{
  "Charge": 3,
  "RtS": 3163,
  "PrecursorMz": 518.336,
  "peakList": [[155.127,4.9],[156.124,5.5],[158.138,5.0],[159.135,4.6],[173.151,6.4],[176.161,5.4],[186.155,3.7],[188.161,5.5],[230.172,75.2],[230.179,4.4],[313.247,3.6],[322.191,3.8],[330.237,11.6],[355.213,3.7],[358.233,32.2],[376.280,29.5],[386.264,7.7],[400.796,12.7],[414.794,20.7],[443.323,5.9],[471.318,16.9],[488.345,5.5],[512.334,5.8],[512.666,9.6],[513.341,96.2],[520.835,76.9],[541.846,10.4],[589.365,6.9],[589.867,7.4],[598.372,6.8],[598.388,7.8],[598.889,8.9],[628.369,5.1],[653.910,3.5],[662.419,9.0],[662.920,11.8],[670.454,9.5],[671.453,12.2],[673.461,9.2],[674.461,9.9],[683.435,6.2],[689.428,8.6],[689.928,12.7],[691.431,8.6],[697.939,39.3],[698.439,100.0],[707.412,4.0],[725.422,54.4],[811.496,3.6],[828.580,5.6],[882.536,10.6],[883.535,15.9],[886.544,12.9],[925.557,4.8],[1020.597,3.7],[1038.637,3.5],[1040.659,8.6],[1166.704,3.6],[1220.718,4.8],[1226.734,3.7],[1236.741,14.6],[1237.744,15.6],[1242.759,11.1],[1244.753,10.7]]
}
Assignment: (tmt)-QIK(tmt)PDHK(tmt) (99%)
Mods: a TMT 6/10/11-plex tag on the N-terminus, a TMT 6/10/11-plex tag on K3 and a TMT 6/10/11-plex tag on K7
Explained intensity: 53%
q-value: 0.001
Protein match: Prokaryotic membrane lipoprotein lipid attachment site profile (Dhaf_2543, B8FUF6)
Residues: 370-376
Organism: Desulfitobacterium hafniense
Precursor neutral mass: 1551.986 Da
Order not shown by the fragments: none
Labelled peaks: 230.172 intact tag, 330.237 a1, 358.233 b1, 376.280 y1, 414.794 b3²⁺, 443.323 a2, 471.318 b2, 512.334 precursor-H2O³⁺, 512.666 precursor-NH3³⁺, 513.341 y2, 520.835 b5²⁺, 541.846 y5²⁺, 589.365 b6²⁺, 589.867 b6²⁺+i, 598.388 y6²⁺, 598.889 y6²⁺+i, 628.369 y3, 683.435 internal IK(tmt)PD, 707.412 y4-H2O, 725.422 y4, 828.580 b3, 1040.659 b5

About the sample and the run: The specimen is from Desulfitobacterium hafniense DCB-2. Proteins were digested with trypsin. Acquisition details: instrument Orbitrap Fusion Lumos, fragmentation HCD.